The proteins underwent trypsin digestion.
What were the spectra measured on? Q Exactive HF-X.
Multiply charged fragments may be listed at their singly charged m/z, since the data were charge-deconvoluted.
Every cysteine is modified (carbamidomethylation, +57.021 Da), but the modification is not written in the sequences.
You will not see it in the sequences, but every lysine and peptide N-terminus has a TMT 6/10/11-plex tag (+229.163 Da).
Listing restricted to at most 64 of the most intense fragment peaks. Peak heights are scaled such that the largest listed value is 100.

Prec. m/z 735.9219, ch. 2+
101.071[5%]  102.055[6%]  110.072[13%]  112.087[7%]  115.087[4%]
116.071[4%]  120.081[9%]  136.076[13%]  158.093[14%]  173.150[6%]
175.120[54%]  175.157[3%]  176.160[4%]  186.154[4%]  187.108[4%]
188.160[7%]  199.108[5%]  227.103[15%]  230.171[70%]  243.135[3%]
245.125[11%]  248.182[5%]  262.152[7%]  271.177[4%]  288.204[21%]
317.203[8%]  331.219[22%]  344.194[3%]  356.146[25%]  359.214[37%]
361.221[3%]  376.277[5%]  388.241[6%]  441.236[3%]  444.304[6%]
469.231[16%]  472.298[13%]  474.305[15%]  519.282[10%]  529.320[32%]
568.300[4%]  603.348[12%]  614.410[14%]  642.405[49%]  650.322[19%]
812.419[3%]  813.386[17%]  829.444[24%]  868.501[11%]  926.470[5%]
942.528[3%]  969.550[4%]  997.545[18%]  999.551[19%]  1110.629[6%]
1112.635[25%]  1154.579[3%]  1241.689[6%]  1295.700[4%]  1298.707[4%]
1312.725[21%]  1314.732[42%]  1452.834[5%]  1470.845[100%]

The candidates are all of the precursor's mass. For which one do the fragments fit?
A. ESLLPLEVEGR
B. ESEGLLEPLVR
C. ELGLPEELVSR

C (ELGLPEELVSR).

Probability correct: 0.99
Explained peaks:
m/z 175.120: y1
m/z 262.152: y2
m/z 361.221: y3
m/z 474.305: y4
m/z 603.348: y5
m/z 829.444: y7
m/z 942.528: y8
m/z 999.551: y9
m/z 1112.635: y10
m/z 359.214: b1
m/z 472.298: b2
m/z 529.320: b3
m/z 642.405: b4
m/z 868.501: b6
m/z 997.545: b7
m/z 1110.629: b8
m/z 158.093: y1-NH3
m/z 245.125: y2-NH3
m/z 344.194: y3-NH3
m/z 812.419: y7-NH3
m/z 331.219: a1
m/z 444.304: a2
m/z 614.410: a4
m/z 969.550: a7
m/z 1470.845: prec
m/z 187.108: int(VS)
m/z 199.108: int(PE-CO)
m/z 227.103: int(PE)
m/z 243.135: int(EL)
m/z 356.146: int(PEE)
m/z 469.231: int(LPEE)
m/z 568.300: int(PEELV)
m/z 102.055: imm(E)
m/z 112.087: imm(R-NH3)
m/z 230.171: whole tag